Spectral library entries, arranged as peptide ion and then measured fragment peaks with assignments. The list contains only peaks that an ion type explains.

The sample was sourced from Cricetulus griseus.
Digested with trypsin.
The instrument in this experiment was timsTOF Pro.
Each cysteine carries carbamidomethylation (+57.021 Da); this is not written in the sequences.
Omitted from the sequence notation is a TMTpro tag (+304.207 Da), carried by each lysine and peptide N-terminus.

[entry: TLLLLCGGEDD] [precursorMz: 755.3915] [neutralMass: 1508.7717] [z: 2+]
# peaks
159.08=0.10 "int(GE-CO)"
187.07=0.05 "int(GE)"
275.08=0.05 "int(CGG)"
378.12=0.02 "y(3)+"
404.12=0.06 "int(CGGE)"
406.26=0.08 "b(1)+"
435.14=0.03 "y(4)+"
474.15=0.02 "y(5)-H2O+"
491.35=0.02 "a(2)+"
519.35=0.17 "b(2)+"
604.43=0.07 "a(3)+"
632.43=0.81 "b(3)+"
634.18=0.08 "y(6)-H2O+"
652.19=0.02 "y(6)+"
745.51=1.00 "b(4)+"
830.61=0.08 "a(5)+"
858.60=0.56 "b(5)+"
990.64=0.03 "a(6)+"
1018.62=0.07 "b(6)+"
1132.66=0.02 "b(8)+"
END
Confidence: very high

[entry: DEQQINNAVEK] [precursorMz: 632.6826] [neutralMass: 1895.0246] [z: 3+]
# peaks
305.21=0.15 "whole tag"
420.24=0.13 "b(1)+"
451.32=0.13 "y(1)+"
549.28=0.58 "b(2)+"
580.36=0.89 "y(2)+"
649.35=0.45 "a(3)+"
677.34=0.38 "b(3)+"
805.40=1.00 "b(4)+"
961.53=0.10 "y(6)-NH3+"
1200.59=0.62 "b(8)-NH3+"
END
Confidence: very high